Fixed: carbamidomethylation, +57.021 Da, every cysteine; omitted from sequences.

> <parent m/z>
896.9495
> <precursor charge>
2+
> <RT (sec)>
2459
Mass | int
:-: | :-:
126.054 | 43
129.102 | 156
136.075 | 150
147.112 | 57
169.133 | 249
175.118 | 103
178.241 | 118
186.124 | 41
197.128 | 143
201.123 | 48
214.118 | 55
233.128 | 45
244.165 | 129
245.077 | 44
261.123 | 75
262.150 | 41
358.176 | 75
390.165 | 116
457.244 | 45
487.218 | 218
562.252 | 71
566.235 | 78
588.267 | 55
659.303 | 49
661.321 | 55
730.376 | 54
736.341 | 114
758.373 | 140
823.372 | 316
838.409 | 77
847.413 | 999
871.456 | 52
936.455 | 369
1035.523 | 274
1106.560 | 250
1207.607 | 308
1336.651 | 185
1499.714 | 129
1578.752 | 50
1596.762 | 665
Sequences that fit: {"VPPYETAVISGIGCSSR": "99%"}
Monoisotopic mass: 1791.8825 Da
Precursor error: +1.1 ppm
Bonds covered: 13 of 16
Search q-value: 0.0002
Measured neutral mass: 1791.884 Da
Specificity: one end was not made by the enzyme
Residues the ladder does not order: G11-I12, G13-S15
Labelled peaks: immonium Y at 136.075; a2+ at 169.133; y1+ at 175.118; b2+ at 197.128; internal-IS at 201.123; internal-PY-CO at 233.128; internal-PY at 261.123; y2+ at 262.150; internal-PPY at 358.176; internal-PYE at 390.165; b4+ at 457.244; internal-PPYE at 487.218; internal-PYETA at 562.252; y5+ at 566.235; internal-PPYET at 588.267; internal-PPYETA at 659.303; internal-PYETAV at 661.321; a7+ at 730.376; y7+ at 736.341; b7+ at 758.373; y8+ at 823.372; y16-H2O++ at 838.409; y16++ at 847.413; y9+ at 936.455; y10+ at 1035.523; y11+ at 1106.560; y12+ at 1207.607; y13+ at 1336.651; y14+ at 1499.714; y15-H2O+ at 1578.752; y15+ at 1596.762

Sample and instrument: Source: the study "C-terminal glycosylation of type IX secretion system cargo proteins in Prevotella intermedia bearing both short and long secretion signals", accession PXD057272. The sample derives from Prevotella intermedia ATCC 25611 = DSM 20706. Experimental condition: strain: ATCC 25611; medium: brain-heart infusion and tryptic soy broth with hemin, vitamin K and cysteine; time: 24 h growth. Enzyme used for proteolysis: trypsin. Instrument = Orbitrap Fusion Lumos.